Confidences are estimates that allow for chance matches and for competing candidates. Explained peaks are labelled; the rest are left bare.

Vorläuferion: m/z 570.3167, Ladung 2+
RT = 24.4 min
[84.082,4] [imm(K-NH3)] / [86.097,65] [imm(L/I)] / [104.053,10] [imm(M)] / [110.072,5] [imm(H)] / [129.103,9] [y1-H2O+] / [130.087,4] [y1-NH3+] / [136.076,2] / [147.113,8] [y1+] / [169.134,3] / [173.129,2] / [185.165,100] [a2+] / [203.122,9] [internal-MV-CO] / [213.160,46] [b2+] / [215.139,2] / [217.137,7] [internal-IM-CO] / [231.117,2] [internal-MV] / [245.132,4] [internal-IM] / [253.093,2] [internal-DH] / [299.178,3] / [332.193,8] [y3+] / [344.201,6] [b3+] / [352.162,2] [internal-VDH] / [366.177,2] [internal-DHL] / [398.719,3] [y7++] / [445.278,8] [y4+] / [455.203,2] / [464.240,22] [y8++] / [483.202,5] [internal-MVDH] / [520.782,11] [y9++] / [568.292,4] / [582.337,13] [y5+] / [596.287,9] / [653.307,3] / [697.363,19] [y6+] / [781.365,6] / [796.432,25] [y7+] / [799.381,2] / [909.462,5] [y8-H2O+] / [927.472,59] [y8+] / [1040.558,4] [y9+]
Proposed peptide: VIMVDHLGQK
ID confidence: 99%
Elemental formula: C50H86N14O14S
Calculated monoisotopic mass: 1138.6169 Da
Precursor error: +1.7 ppm
Explained intensity: 92%
Precursor neutral mass: 1138.619 Da
Stretches of unproven order: G8-Q9

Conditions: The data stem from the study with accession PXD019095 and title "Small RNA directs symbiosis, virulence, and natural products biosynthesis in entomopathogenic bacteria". The sample was taken from Photorhabdus laumondii. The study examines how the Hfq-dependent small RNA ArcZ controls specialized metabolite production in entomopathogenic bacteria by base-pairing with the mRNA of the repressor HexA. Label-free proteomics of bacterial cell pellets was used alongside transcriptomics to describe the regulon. The digesting enzyme was trypsin. What were the spectra measured on? Q Exactive.